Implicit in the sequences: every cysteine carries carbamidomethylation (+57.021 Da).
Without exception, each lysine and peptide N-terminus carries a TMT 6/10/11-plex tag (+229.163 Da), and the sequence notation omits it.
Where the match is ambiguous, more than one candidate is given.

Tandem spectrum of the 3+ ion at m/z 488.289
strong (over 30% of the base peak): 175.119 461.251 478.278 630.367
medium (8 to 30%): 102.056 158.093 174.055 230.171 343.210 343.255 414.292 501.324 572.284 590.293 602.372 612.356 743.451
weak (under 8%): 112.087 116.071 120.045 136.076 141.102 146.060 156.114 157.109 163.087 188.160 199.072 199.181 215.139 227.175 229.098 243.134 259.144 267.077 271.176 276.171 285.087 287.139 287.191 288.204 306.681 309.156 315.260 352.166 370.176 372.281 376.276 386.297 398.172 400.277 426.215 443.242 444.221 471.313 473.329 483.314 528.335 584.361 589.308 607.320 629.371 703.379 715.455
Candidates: {"LASELLEW[Trp->Kynurenin]IR": "probable, 90%"}
Modifications: oxidation to kynurenine on W8; Formula: C64[13C]4H112N15[15N]O19; Calculated mass: 1461.8394 Da; Precursor neutral mass: 1461.845 Da; Order not shown by the fragments: none
Fragment ions: 175.12 -> y1+; 288.20 -> y2+; 478.28 -> y3+; 607.32 -> y4+; 343.26 -> b1+; 414.29 -> b2+; 501.32 -> b3+; 630.37 -> b4+; 743.45 -> b5+; 157.11 -> y1-H2O+; 158.09 -> y1-NH3+; 271.18 -> y2-NH3+; 461.25 -> y3-NH3+; 589.31 -> y4-H2O+; 590.29 -> y4-NH3+; 703.38 -> y5-NH3+; 483.31 -> b3-H2O+; 612.36 -> b4-H2O+; 315.26 -> a1+; 386.30 -> a2+; 473.33 -> a3+; 602.37 -> a4+; 715.46 -> a5+; 199.18 -> internal LL-CO; 215.14 -> internal EL-CO; 227.18 -> internal LL; 243.13 -> internal EL; 102.06 -> imm E; 112.09 -> imm R-NH3; 230.17 -> cleaved tag

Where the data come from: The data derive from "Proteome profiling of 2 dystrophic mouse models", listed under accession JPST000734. Organism of origin: Mus musculus. Conditions of this sample: strain: C57BL/6 background; material: tibialis anterior muscle; health: mixed: healthy and Duchenne muscular dystrophy models; time: 16 weeks of age; multiplexed genotypes: wild type, mdx, mdx52 (3 mice each); fraction: IEF fraction 51. Enzyme: trypsin. Mass spectrometer Q Exactive, fragmentation HCD.